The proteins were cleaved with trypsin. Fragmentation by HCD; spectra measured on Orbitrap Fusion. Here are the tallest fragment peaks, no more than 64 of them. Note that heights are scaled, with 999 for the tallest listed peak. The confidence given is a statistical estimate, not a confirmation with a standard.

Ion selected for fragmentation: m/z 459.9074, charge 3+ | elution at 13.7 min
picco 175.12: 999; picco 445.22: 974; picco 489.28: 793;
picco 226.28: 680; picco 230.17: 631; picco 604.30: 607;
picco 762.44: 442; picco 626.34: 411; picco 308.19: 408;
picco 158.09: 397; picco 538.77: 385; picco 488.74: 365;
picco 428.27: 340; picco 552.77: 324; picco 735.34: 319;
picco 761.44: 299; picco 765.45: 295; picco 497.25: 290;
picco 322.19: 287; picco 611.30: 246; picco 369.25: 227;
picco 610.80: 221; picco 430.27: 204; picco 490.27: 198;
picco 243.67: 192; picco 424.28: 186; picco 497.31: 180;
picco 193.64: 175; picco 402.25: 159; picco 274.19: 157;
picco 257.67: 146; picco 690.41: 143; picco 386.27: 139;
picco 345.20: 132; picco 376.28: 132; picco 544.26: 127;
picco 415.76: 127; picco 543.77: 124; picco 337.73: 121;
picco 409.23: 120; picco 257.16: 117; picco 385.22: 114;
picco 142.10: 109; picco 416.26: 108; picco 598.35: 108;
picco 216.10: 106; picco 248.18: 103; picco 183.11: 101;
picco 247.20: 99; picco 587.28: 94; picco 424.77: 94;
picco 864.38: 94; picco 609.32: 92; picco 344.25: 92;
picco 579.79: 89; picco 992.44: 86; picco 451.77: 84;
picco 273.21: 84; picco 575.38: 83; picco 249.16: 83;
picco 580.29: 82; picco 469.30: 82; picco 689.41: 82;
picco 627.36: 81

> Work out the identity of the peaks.
175.12 -> y1 | 274.19 -> y2 | 402.25 -> y3 | 489.28 -> y4 | 604.30 -> y5 | 735.34 -> y6 | 864.38 -> y7 | 992.44 -> y8 | 386.27 -> b1 | 193.64 -> b1++ | 257.67 -> b2++ | 322.19 -> b3++ | 445.22 -> b5++ | 488.74 -> b6++ | 552.77 -> b7++ | 158.09 -> y1-NH3 | 257.16 -> y2-NH3 | 385.22 -> y3-NH3 | 587.28 -> y5-NH3 | 497.31 -> b2-NH3 | 249.16 -> b2-NH3++ | 626.34 -> b3-NH3 | 543.77 -> b7-H2O++ | 544.26 -> b7-NH3++ | 216.10 -> internal-SQ | 230.17 -> cleaved tag

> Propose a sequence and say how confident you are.
(tmt)-RQEMDSQVR
Certainty: 99%